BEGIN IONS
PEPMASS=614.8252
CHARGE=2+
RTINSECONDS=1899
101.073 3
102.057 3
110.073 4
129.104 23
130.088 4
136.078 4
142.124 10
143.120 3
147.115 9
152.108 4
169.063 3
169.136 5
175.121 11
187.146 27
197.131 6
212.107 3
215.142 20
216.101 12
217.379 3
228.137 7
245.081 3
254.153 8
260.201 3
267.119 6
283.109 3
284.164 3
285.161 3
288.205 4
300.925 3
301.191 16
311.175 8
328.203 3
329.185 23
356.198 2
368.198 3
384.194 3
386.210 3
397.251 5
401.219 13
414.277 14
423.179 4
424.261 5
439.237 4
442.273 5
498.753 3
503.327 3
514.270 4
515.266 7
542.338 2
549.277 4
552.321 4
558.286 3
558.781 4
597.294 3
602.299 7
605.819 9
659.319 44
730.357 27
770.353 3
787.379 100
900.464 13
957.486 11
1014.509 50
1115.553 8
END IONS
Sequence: LTGGLGAGSNPER (99%)
Mods: none | Chemical formula: C50H85N17O19 | Precursor mass error: +12.3 ppm | Share of listed intensity explained: 77% | Bonds covered: 11 of 12 | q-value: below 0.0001 | Neutral mass: 1227.636 Da | Order not shown by the fragments: P11-E12
Peak identities:
y(8): 787.379
y(11): 1014.509
y(6): 659.319
a(2): 187.146
y(7): 730.357
b(4): 329.185
b(2): 215.142
a(4): 301.191
a(5): 414.277
y(3): 401.219
y(9): 900.464
int. TGG: 216.101
y(1): 175.121
y(10): 957.486
precursor-18(2+): 605.819
b(3)-18: 254.153
b(4)-18: 311.175
y(12): 1115.553
y(5): 602.299
y(4): 515.266
int. GGL: 228.137
b(2)-18: 197.131
b(5)-18: 424.261
b(5): 442.273
b(7)-18: 552.321
y(12)-18(2+): 549.277
y(12)(2+): 558.286
int. GGLG: 285.161
y(11)-18(2+): 498.753
y(8)-17: 770.353
y(3)-17: 384.194
int. NP: 212.107
E immonium: 102.057

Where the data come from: Experimental condition: material: bacterial cells; medium: meat simulation medium; time: exponential growth phase. The sample was digested using trypsin. Which instrument and fragmentation? Q Exactive HF-X and HCD.